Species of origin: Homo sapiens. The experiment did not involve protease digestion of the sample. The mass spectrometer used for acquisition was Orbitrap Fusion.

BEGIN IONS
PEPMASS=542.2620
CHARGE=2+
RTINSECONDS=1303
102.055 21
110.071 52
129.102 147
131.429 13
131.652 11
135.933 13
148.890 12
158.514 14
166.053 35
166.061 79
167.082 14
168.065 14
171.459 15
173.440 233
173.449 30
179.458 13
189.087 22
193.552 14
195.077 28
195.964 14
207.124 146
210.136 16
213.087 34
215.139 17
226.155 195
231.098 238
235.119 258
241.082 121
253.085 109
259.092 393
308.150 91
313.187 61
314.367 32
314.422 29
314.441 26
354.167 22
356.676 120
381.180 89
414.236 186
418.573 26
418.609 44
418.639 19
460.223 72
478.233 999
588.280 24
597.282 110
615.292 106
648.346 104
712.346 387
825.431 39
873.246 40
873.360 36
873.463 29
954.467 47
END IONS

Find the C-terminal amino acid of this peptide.
Residue: methionine (M).

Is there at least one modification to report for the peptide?
Yes, as follows: oxidation on M9.

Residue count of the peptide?
It has 9 residues.

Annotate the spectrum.
y1 166.053, y2 253.085, y3 381.180, y4 478.233, y5 615.292, y5^2 308.150, y6 712.346, y6^2 356.676, y7 825.431, y8 954.467, b2 259.092, y2-64 189.087, y4-64 414.236, y4-18 460.223, y5-18 597.282, y6-64 648.346, b2-18 241.082, b3-18 354.167, b5-18 588.280, a1 102.055, a2 231.098, int. PH-28 207.124, int. PK 226.155, int. PH 235.119, int. PKS 313.187, imm H 110.071

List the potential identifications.
EELPHPKSM(+15.99)
Est. probability: 99%

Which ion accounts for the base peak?
mz=478.233; ion=y4; description=the last 4 residues (PKSM), charge 1+

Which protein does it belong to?
Atlastin-1 (ATL1, Q8WXF7), residues 339 to 347; number of other genes with the same peptide: 1.

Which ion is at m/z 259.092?
m/z 259.092 represents b2, namely the first 2 residues (EE), charge 1+.